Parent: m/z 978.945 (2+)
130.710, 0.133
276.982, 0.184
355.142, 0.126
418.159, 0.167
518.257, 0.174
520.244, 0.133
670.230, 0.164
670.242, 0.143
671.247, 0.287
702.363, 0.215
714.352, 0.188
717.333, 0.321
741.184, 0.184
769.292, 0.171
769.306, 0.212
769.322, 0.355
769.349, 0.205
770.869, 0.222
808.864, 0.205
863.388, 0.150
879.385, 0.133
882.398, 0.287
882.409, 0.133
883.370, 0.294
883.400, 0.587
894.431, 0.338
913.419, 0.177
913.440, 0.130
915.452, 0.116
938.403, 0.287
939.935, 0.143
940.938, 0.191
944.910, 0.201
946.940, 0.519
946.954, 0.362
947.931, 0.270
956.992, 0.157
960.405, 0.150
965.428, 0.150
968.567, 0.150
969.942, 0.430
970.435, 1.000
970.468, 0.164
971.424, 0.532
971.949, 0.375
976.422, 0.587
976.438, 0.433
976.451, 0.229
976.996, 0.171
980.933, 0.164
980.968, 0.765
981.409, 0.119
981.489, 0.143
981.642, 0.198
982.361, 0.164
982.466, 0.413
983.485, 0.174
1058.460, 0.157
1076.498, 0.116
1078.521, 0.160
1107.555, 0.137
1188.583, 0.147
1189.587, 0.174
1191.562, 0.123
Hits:
- (+42.01)-SSSNDHVLVPM(+15.99)SQRNNN (90%)
Modifications: acetylation on the N-terminus and oxidation on M11; Explained intensity: 25%; Backbone bonds with an ion: 6 of 16; Protein match: Broad substrate specificity ATP-binding cassette transporter ABCG2 (Abcg2, Q7TMS5); Residues: 2-18; Taxon: Mus musculus; Residues the ladder does not order: S1-N4, D5-H6, M11-N17
Peak annotations:
* 418.159 = b4
* 670.242 = b6
* 769.306 = b7
* 879.385 = y7
* 882.398 = b8
* 946.954 = parent-CH4SO 2+
* 969.942 = parent-H2O 2+
* 970.435 = parent-NH3 2+
* 976.422 = y8
* 1058.460 = y9-NH3
* 1078.521 = b10
* 1188.583 = y10
* 1189.587 = y10 M+1

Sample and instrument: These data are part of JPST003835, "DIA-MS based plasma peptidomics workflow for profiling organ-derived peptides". Organism(s): Mus musculus. Recorded for this sample: material: kidney; extract: endogenous peptide extract. The experiment did not involve protease digestion of the sample. Note that the instrument was timsTOF HT.